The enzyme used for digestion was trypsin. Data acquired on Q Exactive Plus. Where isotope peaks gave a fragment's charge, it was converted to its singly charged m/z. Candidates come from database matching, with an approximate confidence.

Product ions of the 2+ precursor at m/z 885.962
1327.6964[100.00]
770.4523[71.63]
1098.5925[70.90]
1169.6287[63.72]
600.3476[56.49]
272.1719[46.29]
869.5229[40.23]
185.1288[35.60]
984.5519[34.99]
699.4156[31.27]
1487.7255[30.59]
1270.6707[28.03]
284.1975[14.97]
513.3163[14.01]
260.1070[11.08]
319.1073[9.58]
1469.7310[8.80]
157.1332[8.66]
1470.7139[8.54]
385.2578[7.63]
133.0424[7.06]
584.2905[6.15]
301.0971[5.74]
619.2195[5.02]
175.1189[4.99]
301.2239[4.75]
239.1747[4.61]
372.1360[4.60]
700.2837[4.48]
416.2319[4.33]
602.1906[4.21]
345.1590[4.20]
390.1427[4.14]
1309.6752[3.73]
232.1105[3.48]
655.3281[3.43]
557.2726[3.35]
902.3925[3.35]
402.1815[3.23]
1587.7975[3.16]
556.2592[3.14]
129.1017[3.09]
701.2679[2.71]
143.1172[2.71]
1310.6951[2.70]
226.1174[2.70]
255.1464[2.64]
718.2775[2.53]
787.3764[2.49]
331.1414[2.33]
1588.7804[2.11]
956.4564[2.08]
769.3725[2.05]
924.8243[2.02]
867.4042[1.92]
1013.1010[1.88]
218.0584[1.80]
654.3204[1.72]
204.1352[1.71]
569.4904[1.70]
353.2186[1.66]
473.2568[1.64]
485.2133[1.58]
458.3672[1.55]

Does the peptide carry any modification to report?
Modified: yes (carbamidomethylation on C4).

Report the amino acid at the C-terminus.
That is arginine (R).

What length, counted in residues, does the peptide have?
Residue count: 18.

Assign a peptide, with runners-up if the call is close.
LAVC(+57.02)GTANDVAVSGAIPR, high, 99%

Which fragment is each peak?
133.0424 (imm(C(cam))) | 157.1332 (a2) | 175.1189 (y1) | 185.1288 (b2) | 218.0584 (int(C(+57.02)G)) | 232.1105 (int(VC(+57.02)-CO)) | 255.1464 (y2-NH3) | 260.1070 (int(VC(+57.02))) | 272.1719 (y2) | 284.1975 (b3) | 301.0971 (int(C(+57.02)GT-H2O)) | 319.1073 (int(C(+57.02)GT)) | 331.1414 (int(AVC(+57.02))) | 385.2578 (y3) | 390.1427 (int(C(+57.02)GTA)) | 513.3163 (y5) | 584.2905 (b6-H2O) | 600.3476 (y6) | 655.3281 (b7-H2O) | 699.4156 (y7) | 769.3725 (b8-H2O) | 770.4523 (y8) | 787.3764 (b8) | 869.5229 (y9) | 984.5519 (y10) | 1098.5925 (y11) | 1169.6287 (y12) | 1270.6707 (y13) | 1309.6752 (y14-H2O) | 1310.6951 (y14-H2O 13C) | 1327.6964 (y14) | 1469.7310 (y15-H2O) | 1470.7139 (y15-NH3) | 1487.7255 (y15)

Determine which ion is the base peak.
The signal at m/z 1327.6964 is annotated y14: the last 14 residues (GTANDVAVSGAIPR), charge 1+.